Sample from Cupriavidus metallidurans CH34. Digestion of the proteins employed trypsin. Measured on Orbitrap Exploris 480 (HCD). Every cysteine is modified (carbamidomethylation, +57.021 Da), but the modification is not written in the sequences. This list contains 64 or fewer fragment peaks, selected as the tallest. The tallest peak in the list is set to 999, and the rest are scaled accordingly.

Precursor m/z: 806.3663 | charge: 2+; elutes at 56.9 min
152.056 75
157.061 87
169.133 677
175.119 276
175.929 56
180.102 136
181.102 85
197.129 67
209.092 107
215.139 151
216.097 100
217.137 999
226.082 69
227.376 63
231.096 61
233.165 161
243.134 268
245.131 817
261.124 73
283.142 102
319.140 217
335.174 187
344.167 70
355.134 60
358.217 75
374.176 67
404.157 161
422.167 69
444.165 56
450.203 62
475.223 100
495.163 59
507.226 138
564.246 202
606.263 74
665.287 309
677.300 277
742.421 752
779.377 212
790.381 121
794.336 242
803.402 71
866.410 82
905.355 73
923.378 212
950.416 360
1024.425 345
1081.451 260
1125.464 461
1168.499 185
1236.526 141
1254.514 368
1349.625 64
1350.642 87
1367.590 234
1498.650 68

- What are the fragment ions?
    215.139 int. IE-CO
  216.097 int. TGG
  217.137 a2
  231.096 int. ET
  243.134 int. IE
  245.131 b2
  261.124 y2-NH3
  335.174 y3
  358.217 b3
  374.176 int. MIE
  450.203 y4
  507.226 y5
  564.246 y6
  665.287 y7
  794.336 y8
  905.355 y9-H2O
  923.378 y9
  1024.425 y10
  1125.464 y11
  1254.514 y12
  1367.590 y13
  1498.650 y14

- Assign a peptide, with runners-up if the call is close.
  LMIETTEETGGDGMK
Confidence in the match: 99%
Other candidates: none found
Likely co-fragmented peptide: EPGCSMCLAMNADR (2+, m/z 806.32): y1 175.119, y4 475.223, y5 606.263, y6 677.300, y8 950.416, y10 1168.499